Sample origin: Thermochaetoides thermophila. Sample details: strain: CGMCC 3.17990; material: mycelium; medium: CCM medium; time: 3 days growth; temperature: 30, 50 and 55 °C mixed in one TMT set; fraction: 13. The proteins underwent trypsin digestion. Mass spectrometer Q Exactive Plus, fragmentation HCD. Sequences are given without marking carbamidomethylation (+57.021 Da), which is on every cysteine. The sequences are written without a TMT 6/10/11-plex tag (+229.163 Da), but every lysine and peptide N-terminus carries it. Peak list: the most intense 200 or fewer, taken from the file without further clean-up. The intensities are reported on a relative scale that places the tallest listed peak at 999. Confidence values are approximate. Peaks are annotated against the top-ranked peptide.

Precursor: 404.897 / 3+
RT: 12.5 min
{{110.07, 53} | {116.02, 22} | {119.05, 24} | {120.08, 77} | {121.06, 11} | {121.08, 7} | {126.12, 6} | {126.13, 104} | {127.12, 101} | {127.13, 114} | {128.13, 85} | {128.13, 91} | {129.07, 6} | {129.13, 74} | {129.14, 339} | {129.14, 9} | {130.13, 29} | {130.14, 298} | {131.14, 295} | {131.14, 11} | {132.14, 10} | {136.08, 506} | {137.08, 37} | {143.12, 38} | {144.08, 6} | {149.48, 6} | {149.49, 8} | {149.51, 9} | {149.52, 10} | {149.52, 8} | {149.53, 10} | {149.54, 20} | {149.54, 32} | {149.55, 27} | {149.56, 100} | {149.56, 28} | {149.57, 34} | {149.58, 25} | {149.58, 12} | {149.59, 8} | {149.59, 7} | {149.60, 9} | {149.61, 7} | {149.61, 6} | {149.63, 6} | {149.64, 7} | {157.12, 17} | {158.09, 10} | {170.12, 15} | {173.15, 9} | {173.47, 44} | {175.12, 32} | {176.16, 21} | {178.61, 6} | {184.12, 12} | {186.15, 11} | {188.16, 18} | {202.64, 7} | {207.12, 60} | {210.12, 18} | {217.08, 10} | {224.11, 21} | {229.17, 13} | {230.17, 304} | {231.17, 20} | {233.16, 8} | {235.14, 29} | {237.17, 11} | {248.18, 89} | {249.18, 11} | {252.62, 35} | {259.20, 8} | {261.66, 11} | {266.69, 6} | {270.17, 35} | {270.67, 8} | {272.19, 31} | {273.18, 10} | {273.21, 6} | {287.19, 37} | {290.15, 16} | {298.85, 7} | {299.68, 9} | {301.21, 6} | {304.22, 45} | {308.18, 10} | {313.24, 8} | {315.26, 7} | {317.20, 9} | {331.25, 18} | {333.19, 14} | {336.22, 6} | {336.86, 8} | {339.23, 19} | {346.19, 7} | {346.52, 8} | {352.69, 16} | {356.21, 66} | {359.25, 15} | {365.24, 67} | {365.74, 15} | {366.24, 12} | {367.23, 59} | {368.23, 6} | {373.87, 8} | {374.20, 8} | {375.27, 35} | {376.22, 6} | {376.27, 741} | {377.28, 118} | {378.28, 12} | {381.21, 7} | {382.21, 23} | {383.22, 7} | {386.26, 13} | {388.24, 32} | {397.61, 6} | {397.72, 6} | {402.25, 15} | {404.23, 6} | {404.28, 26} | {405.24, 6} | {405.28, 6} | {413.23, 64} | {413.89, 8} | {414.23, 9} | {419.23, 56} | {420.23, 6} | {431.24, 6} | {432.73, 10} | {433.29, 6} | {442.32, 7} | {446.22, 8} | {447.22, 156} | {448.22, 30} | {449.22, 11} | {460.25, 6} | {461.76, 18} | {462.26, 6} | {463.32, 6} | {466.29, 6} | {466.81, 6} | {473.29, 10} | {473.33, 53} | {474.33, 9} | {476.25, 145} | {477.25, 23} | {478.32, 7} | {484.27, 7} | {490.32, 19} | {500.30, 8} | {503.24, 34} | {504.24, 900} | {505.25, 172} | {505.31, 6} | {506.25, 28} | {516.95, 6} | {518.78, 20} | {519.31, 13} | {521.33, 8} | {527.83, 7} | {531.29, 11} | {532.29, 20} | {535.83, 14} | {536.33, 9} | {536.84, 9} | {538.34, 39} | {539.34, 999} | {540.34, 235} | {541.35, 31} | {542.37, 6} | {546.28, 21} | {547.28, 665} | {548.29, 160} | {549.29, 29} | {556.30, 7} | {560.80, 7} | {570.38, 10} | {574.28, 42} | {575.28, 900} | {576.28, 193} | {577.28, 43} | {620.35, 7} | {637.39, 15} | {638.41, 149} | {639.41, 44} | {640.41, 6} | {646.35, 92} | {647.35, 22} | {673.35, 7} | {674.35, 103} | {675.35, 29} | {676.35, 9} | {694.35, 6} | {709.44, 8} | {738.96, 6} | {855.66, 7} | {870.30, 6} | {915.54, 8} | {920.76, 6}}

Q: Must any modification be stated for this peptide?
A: No, none.

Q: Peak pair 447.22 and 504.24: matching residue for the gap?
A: The step is 57.02; glycine (G) has residue mass 57.02 and matches it.

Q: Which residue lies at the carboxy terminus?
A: Lysine, i.e. K.

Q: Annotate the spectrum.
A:
376.27: y1 +K
539.34: y2 +Y
270.17: y2^2+
638.41: y3 +V
709.44: y4 +A
287.19: b1 +G
447.22: b2 +C
504.24: b3 +G
575.28: b4 +A
674.35: b5 +V
359.25: y1-NH3
521.33: y2-H2O
261.66: y2-NH3^2+
259.20: a1
419.23: a2
476.25: a3
547.28: a4
646.35: a5
129.07: GA internal
136.08: immonium Y
230.17: intact tag
126.12: tag reporter
126.13: tag reporter
127.12: tag reporter
127.13: tag reporter
128.13: tag reporter
128.13: tag reporter
129.13: tag reporter
129.14: tag reporter
129.14: tag reporter
130.13: tag reporter
130.14: tag reporter
131.14: tag reporter
131.14: tag reporter
132.14: tag reporter M+1
137.08: immonium Y M+1
231.17: intact tag M+1
270.67: y2^2+ M+1
377.28: y1 M+1
378.28: y1 M+2
420.23: a2 M+1
448.22: b2 M+1
477.25: a3 M+1
505.25: b3 M+1
506.25: b3 M+2
540.34: y2 M+1
541.35: y2 M+2
548.29: a4 M+1
549.29: a4 M+2
576.28: b4 M+1
577.28: b4 M+2
639.41: y3 M+1
640.41: y3 M+2
647.35: a5 M+1
675.35: b5 M+1
676.35: b5 M+2

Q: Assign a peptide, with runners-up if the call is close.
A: {"GCGAVYK": "near certain"}

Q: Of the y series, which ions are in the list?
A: y1, y2, y3 and y4.